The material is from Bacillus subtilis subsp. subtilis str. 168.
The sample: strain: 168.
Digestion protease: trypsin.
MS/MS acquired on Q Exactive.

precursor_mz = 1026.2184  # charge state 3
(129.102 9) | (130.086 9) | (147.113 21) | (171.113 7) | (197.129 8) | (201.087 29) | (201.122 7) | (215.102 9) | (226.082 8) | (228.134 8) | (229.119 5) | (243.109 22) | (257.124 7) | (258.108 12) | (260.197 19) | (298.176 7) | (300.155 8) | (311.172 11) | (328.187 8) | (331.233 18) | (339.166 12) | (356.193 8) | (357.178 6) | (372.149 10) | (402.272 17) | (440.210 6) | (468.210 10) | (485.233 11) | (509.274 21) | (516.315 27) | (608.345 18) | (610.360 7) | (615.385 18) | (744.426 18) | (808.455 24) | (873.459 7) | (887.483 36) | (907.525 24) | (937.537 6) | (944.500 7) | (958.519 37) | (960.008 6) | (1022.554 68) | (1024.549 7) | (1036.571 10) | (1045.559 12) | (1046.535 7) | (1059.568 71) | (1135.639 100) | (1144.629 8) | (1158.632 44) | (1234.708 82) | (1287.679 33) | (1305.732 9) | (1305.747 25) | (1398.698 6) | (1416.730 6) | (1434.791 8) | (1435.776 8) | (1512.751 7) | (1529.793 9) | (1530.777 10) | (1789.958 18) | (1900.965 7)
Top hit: VPTPNVSLVDLVAELNQEVTAE(+14.02)EVNAALK, strong
Molecular formula: C135H226N34O47
Calculated mass: 3075.6340 Da
Error: -0.2 ppm
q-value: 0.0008
Protein: Glyceraldehyde-3-phosphate dehydrogenase 1 (gapA, P09124)
Protein positions: 234-262
Protein's organism: Bacillus subtilis
Observed mass: 3075.633 Da
Order taken from the database: V1-P2, P4-N5, S7-L8, N16-Q17
Labelled peaks: y1 = 147.113, y2 = 260.197, y3 = 331.233, y4 = 402.272, y5 = 516.315, y6 = 615.385, y7 = 744.426, y8 = 887.483, y9 = 958.519, y10 = 1059.568, y11 = 1158.632, y12 = 1287.679, y14 = 1529.793, b2 = 197.129, b3 = 298.176, b5 = 509.274, b6 = 608.345, b8 = 808.455, b9 = 907.525, b10 = 1022.554, b11 = 1135.639, b12 = 1234.708, b13 = 1305.747, b14 = 1434.791, b17 = 1789.958, y1-H2O = 129.102, y1-NH3 = 130.086, y13-NH3 = 1398.698, y14-NH3 = 1512.751, internal-VA = 171.113, internal-AE = 201.087, internal-SL = 201.122, internal-VD = 215.102, internal-LN = 228.134, internal-DL = 229.119, internal-NQ = 243.109, internal-NAA = 257.124, internal-QE = 258.108, internal-VAE = 300.155, internal-PNV = 311.172, internal-LVD = 328.187, internal-ELN-H2O = 339.166, internal-LNQ = 356.193, internal-ELN = 357.178, internal-NQE = 372.149, internal-ELNQ = 485.233, internal-PNVSLV = 610.360